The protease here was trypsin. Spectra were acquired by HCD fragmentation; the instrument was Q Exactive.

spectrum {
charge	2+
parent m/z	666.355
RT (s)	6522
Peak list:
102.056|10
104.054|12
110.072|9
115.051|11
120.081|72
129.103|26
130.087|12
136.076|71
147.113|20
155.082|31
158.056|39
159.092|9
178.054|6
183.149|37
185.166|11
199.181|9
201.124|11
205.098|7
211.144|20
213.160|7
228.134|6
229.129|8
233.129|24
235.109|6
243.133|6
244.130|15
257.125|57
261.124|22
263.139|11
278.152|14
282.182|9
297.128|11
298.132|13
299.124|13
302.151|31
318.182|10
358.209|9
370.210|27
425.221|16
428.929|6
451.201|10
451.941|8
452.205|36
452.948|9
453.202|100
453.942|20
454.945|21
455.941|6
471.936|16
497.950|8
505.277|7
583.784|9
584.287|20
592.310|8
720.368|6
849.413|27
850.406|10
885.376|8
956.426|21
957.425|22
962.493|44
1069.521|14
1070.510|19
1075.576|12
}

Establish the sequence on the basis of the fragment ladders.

From precursor m/z 666.355 and charge 2+, the neutral mass comes to 1330.695 Da.

y series (read from the C-terminus; start 19.018, water plus a proton):
y1 147.113: +128.095 = K
y? 358.209: +211.096 = a gap that fits N + P (order open)
y? 505.277: +147.068 = F
y? 592.310: +87.033 = S
y? 720.368: +128.058 = Q
y? 849.413: +129.045 = E
y? 962.493: +113.080 = L/I
y? 1075.576: +113.083 = L/I
Mass difference, last y ion to MH+: 256.13 = a mass that would fit Q + Q

The b-ion series, read from the N-terminus, with a start of 1.007 (one proton):
b1 158.056: +157.049 = N with the terminal +43.01
b2 257.125: +99.069 = V
b3 370.210: +113.085 = L/I

The steps fix [Carbamyl]-NVLLEQSF<gap 211.096>K, where a mass stands for residues that they leave open. L stands for leucine or isoleucine, which have the same mass.

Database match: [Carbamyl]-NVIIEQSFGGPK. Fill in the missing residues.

211.096 Da is GGP, whose residues add up to 211.096.
Total: 1330.688 Da calculated, 1330.695 Da from the precursor.

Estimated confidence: high
Peaks accounted for: {"y1": 147.113, "y4": 358.209, "y5": 505.277, "y6": 592.310, "y7": 720.368, "y8": 849.413, "y9": 962.493, "y10": 1075.576, "b1": 158.056, "b2": 257.125, "b3": 370.210, "y1-H2O": 129.103, "y1-NH3": 130.087, "a2": 229.129, "imm E": 102.056, "imm F": 120.081}